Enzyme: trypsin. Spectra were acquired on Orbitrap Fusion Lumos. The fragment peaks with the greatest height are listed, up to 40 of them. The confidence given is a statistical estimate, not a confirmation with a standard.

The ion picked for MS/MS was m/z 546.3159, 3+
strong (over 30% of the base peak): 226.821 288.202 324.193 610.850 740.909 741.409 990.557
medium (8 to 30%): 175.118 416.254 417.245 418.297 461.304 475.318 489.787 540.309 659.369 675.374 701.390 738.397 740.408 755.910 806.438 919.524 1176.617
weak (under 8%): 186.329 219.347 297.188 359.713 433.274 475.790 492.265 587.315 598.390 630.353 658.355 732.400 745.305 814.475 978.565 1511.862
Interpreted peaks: y1 +R (175.118), y2 +L (288.202), y3 +E (417.245), y5 +IE (659.369), y6 +F (806.438), y7 +I (919.524), y8 +A (990.557), y10 +AD (1176.617), b3(2+) +(+304.21)-RAD (324.193), b4(2+) +A (359.713), b5(2+) +I (416.254), b6 +F (978.565), b6(2+) (489.787), b8(2+) +IE (610.850), b9(2+) +E (675.374), b3-NH3 (630.353), b4-NH3 (701.390), b5-NH3 (814.475), precursor-H2O(3+) (540.309)
Likeliest peptide: (+304.21)-RADAIFIEELR, probability 0.99
Modified residues: a TMTpro tag on the N-terminus
Chemical formula: C67[13C]7H122N18[15N]2O21
Precursor error: -0.6 ppm
Share of listed intensity explained: 51%
Cleavages seen: 8 of 10
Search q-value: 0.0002